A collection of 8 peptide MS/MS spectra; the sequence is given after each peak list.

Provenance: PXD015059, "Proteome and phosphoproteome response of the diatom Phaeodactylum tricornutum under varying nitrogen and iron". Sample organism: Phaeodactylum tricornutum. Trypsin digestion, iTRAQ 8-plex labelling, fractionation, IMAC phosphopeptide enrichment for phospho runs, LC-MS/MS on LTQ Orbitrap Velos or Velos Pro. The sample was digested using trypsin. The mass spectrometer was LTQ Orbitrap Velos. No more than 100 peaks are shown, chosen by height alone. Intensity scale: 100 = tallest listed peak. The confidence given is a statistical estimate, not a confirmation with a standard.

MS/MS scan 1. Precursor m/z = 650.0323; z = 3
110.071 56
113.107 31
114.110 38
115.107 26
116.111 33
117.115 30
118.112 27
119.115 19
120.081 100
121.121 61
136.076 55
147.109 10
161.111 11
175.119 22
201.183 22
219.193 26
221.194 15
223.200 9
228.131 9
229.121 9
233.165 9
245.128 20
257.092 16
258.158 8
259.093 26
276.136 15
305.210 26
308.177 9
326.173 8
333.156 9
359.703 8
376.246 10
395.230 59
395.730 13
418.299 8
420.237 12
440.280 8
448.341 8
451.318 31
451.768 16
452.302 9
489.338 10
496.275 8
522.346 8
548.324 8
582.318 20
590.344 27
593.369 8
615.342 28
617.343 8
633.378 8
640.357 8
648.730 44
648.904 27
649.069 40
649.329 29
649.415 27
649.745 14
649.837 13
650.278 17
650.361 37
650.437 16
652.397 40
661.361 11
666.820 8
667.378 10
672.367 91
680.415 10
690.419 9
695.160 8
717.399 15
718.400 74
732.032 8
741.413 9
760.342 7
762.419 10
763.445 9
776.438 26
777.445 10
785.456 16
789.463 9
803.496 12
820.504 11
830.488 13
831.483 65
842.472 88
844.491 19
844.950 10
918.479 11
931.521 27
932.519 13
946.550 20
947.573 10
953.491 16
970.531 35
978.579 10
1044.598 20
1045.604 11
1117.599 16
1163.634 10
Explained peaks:
m/z 113.11: tag reporter
m/z 114.11: tag reporter
m/z 115.11: tag reporter
m/z 116.11: tag reporter
m/z 117.12: tag reporter
m/z 118.11: tag reporter
m/z 119.12: tag reporter
m/z 121.12: tag reporter
m/z 175.12: y1
m/z 258.16: y2-H2O
m/z 305.21: whole tag
m/z 308.18: y5++
m/z 333.16: FQG internal
m/z 420.24: b1
m/z 590.34: b3
m/z 615.34: y5
m/z 672.37: y6
m/z 718.40: b5
m/z 785.46: y7
m/z 803.50: a6
m/z 831.48: b6
m/z 842.47: y8
m/z 970.53: y9
m/z 1117.60: y10
m/z 1163.63: b9
Sequence: [+304.2054]-DGLAGLFQGLGPELTR, almost certain, 99%
Cleavages seen: 10 of 15
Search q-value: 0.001
Order not shown by the fragments: G2-L3, A4-G5, P12-T15

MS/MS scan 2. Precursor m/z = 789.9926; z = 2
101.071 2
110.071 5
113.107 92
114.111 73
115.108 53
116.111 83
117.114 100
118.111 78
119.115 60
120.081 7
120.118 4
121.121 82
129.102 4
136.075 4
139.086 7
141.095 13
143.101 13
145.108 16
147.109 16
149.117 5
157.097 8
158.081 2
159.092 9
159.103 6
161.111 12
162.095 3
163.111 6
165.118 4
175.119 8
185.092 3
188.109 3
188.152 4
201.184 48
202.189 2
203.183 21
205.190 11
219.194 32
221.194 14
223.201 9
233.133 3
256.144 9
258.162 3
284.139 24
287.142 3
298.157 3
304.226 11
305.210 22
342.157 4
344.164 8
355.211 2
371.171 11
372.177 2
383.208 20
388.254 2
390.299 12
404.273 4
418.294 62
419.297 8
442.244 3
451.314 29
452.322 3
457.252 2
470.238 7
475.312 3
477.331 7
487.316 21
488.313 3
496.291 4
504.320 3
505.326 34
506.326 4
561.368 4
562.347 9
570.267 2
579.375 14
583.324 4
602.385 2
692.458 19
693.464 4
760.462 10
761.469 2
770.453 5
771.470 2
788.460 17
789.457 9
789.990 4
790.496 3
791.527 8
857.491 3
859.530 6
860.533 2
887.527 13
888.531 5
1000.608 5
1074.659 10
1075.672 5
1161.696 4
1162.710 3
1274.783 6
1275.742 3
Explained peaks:
m/z 101.07: imm Q
m/z 113.11: tag reporter
m/z 114.11: tag reporter
m/z 115.11: tag reporter
m/z 116.11: tag reporter
m/z 117.11: tag reporter
m/z 118.11: tag reporter
m/z 119.12: tag reporter
m/z 120.12: tag reporter
m/z 121.12: tag reporter
m/z 159.09: imm W
m/z 305.21: whole tag
m/z 371.17: SPW internal
m/z 372.18: SPW internal 13C
m/z 383.21: PWV internal
m/z 390.30: a1
m/z 418.29: b1
m/z 419.30: b1 13C
m/z 451.31: y1
m/z 470.24: SPWV internal
m/z 477.33: a2
m/z 487.32: b2-H2O
m/z 496.29: PWVL internal
m/z 505.33: b2
m/z 506.33: b2 13C
m/z 561.37: y2-H2O
m/z 562.35: y2-NH3
m/z 579.38: y2
m/z 602.39: b3
m/z 692.46: y3
m/z 693.46: y3 13C
m/z 770.45: b4-H2O
m/z 789.99: prec++
m/z 790.50: prec++ 13C
m/z 859.53: a5
m/z 860.53: a5 13C
m/z 887.53: b5
m/z 888.53: b5 13C
m/z 1000.61: b6
m/z 1074.66: y6
m/z 1075.67: y6 13C
m/z 1161.70: y7
Sequence: [+304.2054]-LSPWVLQK[+304.2054], almost certain, 98%
Cleavages seen: 6 of 7
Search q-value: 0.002
Order not shown by the fragments: W4-V5

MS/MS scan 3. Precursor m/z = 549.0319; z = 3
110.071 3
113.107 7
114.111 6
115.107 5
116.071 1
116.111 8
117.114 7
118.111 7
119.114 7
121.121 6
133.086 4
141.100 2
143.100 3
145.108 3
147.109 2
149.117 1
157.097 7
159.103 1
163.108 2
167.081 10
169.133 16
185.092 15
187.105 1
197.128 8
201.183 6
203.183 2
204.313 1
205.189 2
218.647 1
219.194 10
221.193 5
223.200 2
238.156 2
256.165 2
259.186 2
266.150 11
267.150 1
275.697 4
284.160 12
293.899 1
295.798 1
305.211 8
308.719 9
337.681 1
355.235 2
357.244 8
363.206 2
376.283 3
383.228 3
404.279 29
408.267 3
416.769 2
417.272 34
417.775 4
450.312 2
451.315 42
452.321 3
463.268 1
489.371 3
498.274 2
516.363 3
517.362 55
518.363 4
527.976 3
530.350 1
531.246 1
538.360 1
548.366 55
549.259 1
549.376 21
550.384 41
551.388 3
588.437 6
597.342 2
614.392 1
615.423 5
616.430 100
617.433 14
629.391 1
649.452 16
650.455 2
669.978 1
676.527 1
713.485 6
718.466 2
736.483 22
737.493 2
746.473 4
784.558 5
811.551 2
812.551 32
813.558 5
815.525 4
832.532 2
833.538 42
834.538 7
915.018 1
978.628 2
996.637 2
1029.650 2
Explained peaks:
m/z 113.11: tag reporter
m/z 114.11: tag reporter
m/z 115.11: tag reporter
m/z 116.11: tag reporter
m/z 117.11: tag reporter
m/z 118.11: tag reporter
m/z 119.11: tag reporter
m/z 121.12: tag reporter
m/z 157.10: PS-CO internal
m/z 167.08: PS-H2O internal
m/z 169.13: VP-CO internal
m/z 185.09: PS internal
m/z 187.11: SV internal
m/z 197.13: VP internal
m/z 266.15: VPS-H2O internal
m/z 275.70: y2++
m/z 284.16: VPS internal
m/z 305.21: whole tag
m/z 376.28: a1
m/z 383.23: VPSV internal
m/z 404.28: b1
m/z 408.27: y5-H2O++
m/z 417.27: y5++
m/z 417.78: y5++ 13C
m/z 451.32: y1
m/z 452.32: y1 13C
m/z 489.37: a2
m/z 517.36: b2
m/z 518.36: b2 13C
m/z 588.44: a3
m/z 616.43: b3
m/z 617.43: b3 13C
m/z 649.45: y3
m/z 650.46: y3 13C
m/z 713.49: b4
m/z 718.47: y4-H2O
m/z 736.48: y4
m/z 737.49: y4 13C
m/z 784.56: a5
m/z 812.55: b5
m/z 813.56: b5 13C
m/z 815.53: y5-H2O
m/z 833.54: y5
m/z 834.54: y5 13C
m/z 978.63: b7-H2O
m/z 996.64: b7
m/z 1029.65: y7
Sequence: [+304.2054]-VLVPVPSVVK[+304.2054], almost certain, 99%
Cleavages seen: 9 of 9
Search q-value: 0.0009
Order not shown by the fragments: none

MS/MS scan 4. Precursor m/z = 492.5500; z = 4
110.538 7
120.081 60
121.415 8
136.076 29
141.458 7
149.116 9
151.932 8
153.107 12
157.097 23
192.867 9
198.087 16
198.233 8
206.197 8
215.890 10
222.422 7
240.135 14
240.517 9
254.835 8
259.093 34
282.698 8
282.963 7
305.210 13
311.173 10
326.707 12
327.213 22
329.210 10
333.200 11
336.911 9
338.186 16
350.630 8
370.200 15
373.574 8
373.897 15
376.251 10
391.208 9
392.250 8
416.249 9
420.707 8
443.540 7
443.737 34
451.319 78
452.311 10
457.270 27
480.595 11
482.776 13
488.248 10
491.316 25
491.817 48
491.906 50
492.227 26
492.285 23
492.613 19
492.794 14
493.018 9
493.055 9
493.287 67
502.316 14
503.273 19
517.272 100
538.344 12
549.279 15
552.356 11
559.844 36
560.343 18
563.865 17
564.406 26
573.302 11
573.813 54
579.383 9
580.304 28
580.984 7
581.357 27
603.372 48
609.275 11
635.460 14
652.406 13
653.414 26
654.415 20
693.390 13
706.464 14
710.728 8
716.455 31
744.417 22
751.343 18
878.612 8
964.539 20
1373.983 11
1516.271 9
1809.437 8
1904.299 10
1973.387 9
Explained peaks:
m/z 305.21: whole tag
m/z 376.25: b1
m/z 451.32: y1
m/z 502.32: y7++
m/z 564.41: y2
m/z 580.30: b3
m/z 581.36: y9++
m/z 693.39: b4
m/z 706.46: y4
m/z 964.54: b7
Sequence: [+304.2054]-AM[+15.9949]GLLGTPTVAALK[+304.2054], almost certain, 99%
Cleavages seen: 8 of 13
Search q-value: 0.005
Order not shown by the fragments: M2-G3, G6-T7, P8-V10

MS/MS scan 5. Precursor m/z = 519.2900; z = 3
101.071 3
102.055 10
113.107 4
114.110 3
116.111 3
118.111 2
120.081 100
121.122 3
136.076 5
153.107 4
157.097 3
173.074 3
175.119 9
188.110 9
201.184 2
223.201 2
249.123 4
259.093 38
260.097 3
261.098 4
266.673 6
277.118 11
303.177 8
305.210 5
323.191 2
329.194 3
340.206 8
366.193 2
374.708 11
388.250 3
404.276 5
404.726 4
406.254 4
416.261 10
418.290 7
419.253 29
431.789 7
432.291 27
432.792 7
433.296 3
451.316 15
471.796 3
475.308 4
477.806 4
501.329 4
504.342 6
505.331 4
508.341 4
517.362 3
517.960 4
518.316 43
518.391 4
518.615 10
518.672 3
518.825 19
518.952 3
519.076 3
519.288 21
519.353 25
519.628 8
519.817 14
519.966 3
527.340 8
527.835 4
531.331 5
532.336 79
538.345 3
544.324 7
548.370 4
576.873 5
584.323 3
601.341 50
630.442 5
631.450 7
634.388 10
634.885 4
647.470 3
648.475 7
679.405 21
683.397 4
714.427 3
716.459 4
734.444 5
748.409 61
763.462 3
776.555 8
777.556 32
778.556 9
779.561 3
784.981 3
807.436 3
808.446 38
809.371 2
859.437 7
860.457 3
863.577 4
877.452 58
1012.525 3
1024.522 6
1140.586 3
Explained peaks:
m/z 101.07: imm Q
m/z 102.06: imm E
m/z 113.11: tag reporter
m/z 114.11: tag reporter
m/z 116.11: tag reporter
m/z 118.11: tag reporter
m/z 121.12: tag reporter
m/z 175.12: y1
m/z 249.12: FE-CO internal
m/z 277.12: FE internal
m/z 303.18: y2
m/z 305.21: whole tag
m/z 366.19: y6-NH3++
m/z 374.71: y6++
m/z 416.26: y3
m/z 419.25: b1
m/z 504.34: a2
m/z 519.29: prec+++
m/z 532.34: b2
m/z 544.32: y4
m/z 584.32: y5-NH3
m/z 601.34: y5
m/z 679.41: b3
m/z 748.41: y6
m/z 808.45: b4
m/z 859.44: y7-H2O
m/z 877.45: y7
m/z 1012.53: b6
m/z 1024.52: y8
m/z 1140.59: b7
Sequence: [+304.2054]-NLFEFGQIQR, almost certain, 99%
Cleavages seen: 9 of 9
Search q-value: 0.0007
Order not shown by the fragments: none

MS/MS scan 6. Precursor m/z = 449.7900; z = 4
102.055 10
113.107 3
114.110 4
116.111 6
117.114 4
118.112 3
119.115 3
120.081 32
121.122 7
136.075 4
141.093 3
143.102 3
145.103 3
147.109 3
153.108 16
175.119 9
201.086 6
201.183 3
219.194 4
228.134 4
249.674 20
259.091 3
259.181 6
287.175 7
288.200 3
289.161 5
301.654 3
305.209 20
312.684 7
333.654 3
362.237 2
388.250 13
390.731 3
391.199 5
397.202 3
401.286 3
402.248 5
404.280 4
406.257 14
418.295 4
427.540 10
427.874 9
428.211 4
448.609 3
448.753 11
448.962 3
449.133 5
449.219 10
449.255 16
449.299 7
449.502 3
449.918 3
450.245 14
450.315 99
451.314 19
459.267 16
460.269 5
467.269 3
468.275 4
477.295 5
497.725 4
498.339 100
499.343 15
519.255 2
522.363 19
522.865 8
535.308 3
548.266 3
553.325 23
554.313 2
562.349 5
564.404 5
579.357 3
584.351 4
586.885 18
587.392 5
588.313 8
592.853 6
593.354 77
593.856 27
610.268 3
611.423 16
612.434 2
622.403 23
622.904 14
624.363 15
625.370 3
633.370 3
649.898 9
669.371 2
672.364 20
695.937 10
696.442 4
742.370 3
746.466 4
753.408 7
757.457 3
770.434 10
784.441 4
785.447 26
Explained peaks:
m/z 102.06: imm E
m/z 113.11: tag reporter
m/z 114.11: tag reporter
m/z 116.11: tag reporter
m/z 117.11: tag reporter
m/z 118.11: tag reporter
m/z 119.12: tag reporter
m/z 121.12: tag reporter
m/z 175.12: y1
m/z 201.09: AE internal
m/z 249.67: y4++
m/z 288.20: y2
m/z 305.21: whole tag
m/z 401.29: y3
m/z 406.26: b1
m/z 498.34: y4
m/z 499.34: y4 13C
m/z 522.36: y6++
m/z 522.87: y6++ 13C
m/z 535.31: b2-H2O
m/z 553.33: b2
m/z 562.35: EK[+304.2054] internal
m/z 584.35: b5-H2O++
m/z 586.89: y7++
m/z 587.39: y7++ 13C
m/z 593.35: b5++
m/z 593.86: b5++ 13C
m/z 611.42: y5
m/z 622.40: y8++
m/z 622.90: y8++ 13C
m/z 624.36: b3
m/z 625.37: b3 13C
m/z 649.90: b6++
m/z 695.94: y9++
m/z 696.44: y9++ 13C
m/z 746.47: AEK[+304.2054]L internal
m/z 753.41: b4
Sequence: [+304.2054]-TFAEK[+304.2054]LPILR, almost certain, 99%
Cleavages seen: 9 of 9
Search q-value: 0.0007
Order not shown by the fragments: none

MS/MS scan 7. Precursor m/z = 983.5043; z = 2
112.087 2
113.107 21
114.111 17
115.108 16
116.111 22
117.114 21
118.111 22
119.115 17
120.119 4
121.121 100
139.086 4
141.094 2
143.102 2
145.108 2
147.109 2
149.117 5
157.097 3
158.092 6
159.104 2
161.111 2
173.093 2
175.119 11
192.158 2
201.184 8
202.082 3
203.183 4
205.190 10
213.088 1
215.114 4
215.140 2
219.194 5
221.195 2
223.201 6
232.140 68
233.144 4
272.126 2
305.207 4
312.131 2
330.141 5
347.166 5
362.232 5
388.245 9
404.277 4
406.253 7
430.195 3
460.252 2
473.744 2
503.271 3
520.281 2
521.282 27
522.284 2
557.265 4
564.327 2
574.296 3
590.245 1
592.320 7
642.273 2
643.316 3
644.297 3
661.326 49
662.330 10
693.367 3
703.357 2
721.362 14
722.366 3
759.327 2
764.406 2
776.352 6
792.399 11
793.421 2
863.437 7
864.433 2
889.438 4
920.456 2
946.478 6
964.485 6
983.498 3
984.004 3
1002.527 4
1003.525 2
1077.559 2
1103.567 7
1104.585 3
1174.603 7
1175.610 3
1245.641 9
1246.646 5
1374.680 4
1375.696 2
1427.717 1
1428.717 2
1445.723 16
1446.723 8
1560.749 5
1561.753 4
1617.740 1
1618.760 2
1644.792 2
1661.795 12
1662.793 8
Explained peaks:
m/z 112.09: imm R-NH3
m/z 113.11: tag reporter
m/z 114.11: tag reporter
m/z 115.11: tag reporter
m/z 116.11: tag reporter
m/z 117.11: tag reporter
m/z 118.11: tag reporter
m/z 119.12: tag reporter
m/z 120.12: tag reporter
m/z 121.12: tag reporter
m/z 158.09: y1-NH3
m/z 173.09: AT internal
m/z 175.12: y1
m/z 202.08: SN internal
m/z 215.11: y2-NH3
m/z 215.14: TL internal
m/z 232.14: y2
m/z 233.14: y2 13C
m/z 272.13: AEA internal
m/z 330.14: y3-NH3
m/z 347.17: y3
m/z 406.25: b1
m/z 430.20: LDSN internal
m/z 460.25: y4
m/z 503.27: b2-H2O
m/z 521.28: b2
m/z 522.28: b2 13C
m/z 557.27: y5-NH3
m/z 564.33: a3
m/z 574.30: y5
m/z 592.32: b3
m/z 643.32: y6-H2O
m/z 644.30: y6-NH3
m/z 661.33: y6
m/z 662.33: y6 13C
m/z 693.37: a4
m/z 703.36: b4-H2O
m/z 721.36: b4
m/z 722.37: b4 13C
m/z 759.33: y7-NH3
m/z 764.41: a5
m/z 776.35: y7
m/z 792.40: b5
m/z 863.44: b6
m/z 864.43: b6 13C
m/z 889.44: y8
m/z 946.48: b7-H2O
m/z 964.49: b7
m/z 983.50: prec++
m/z 984.00: prec++ 13C
m/z 1002.53: y9
m/z 1003.53: y9 13C
m/z 1077.56: b8
m/z 1103.57: y10
m/z 1174.60: y11
m/z 1175.61: y11 13C
m/z 1245.64: y12
m/z 1246.65: y12 13C
m/z 1374.68: y13
m/z 1427.72: y14-H2O
m/z 1428.72: y14-H2O 13C
m/z 1445.72: y14
m/z 1446.72: y14 13C
m/z 1560.75: y15
m/z 1561.75: y15 13C
Sequence: [+304.2054]-TDAEAATLLDSNIDGR, almost certain, 99%
Cleavages seen: 15 of 15
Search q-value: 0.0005
Order not shown by the fragments: none

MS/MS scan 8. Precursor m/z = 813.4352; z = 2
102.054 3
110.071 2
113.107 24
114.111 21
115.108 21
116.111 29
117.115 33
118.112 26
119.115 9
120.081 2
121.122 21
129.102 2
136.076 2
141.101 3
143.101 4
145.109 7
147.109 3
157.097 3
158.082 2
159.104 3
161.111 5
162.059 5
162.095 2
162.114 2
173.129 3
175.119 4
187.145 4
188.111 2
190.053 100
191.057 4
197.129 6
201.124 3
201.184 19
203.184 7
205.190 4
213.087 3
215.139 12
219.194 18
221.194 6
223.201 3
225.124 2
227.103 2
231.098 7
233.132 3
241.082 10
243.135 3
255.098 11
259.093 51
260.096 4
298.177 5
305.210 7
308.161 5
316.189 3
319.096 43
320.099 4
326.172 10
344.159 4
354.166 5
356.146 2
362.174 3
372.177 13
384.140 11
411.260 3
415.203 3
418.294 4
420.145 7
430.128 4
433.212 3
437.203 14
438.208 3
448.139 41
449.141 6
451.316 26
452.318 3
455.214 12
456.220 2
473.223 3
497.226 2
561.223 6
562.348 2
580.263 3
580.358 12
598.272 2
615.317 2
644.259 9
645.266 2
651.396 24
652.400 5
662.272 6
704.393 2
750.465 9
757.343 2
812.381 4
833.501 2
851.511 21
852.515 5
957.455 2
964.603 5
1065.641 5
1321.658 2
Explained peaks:
m/z 102.05: imm E
m/z 113.11: tag reporter
m/z 114.11: tag reporter
m/z 115.11: tag reporter
m/z 116.11: tag reporter
m/z 117.12: tag reporter
m/z 118.11: tag reporter
m/z 119.12: tag reporter
m/z 121.12: tag reporter
m/z 162.06: a1
m/z 173.13: TV-CO internal
m/z 187.15: LT-CO internal
m/z 190.05: b1
m/z 191.06: b1 13C
m/z 197.13: LT-H2O internal
m/z 201.12: TV internal
m/z 215.14: LT internal
m/z 225.12: EL-H2O internal
m/z 231.10: EE-CO internal
m/z 241.08: EE-H2O internal
m/z 243.14: EL internal
m/z 255.10: b2-CH4SO
m/z 259.09: EE internal
m/z 260.10: EE internal 13C
m/z 298.18: TIT-H2O internal
m/z 305.21: whole tag
m/z 316.19: TIT internal
m/z 319.10: b2
m/z 320.10: b2 13C
m/z 354.17: EEL-H2O internal
m/z 372.18: EEL internal
m/z 384.14: b3-CH4SO
m/z 420.15: a3
m/z 430.13: b3-H2O
m/z 448.14: b3
m/z 449.14: b3 13C
m/z 451.32: y1
m/z 452.32: y1 13C
m/z 473.22: EELT internal
m/z 497.23: b4-CH4SO
m/z 561.22: b4
m/z 562.35: y2-H2O
m/z 580.36: y2
m/z 598.27: b5-CH4SO
m/z 644.26: b5-H2O
m/z 645.27: b5-H2O 13C
m/z 651.40: y3
m/z 652.40: y3 13C
m/z 662.27: b5
m/z 750.47: y4
m/z 757.34: b6-H2O
m/z 833.50: y5-H2O
m/z 851.51: y5
m/z 852.52: y5 13C
m/z 957.46: b8-H2O
m/z 964.60: y6
m/z 1065.64: y7
Sequence: [+42.0106]-M[+15.9949]EELTITVAEK[+304.2054], almost certain, 99%
Cleavages seen: 10 of 10
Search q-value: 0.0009
Order not shown by the fragments: none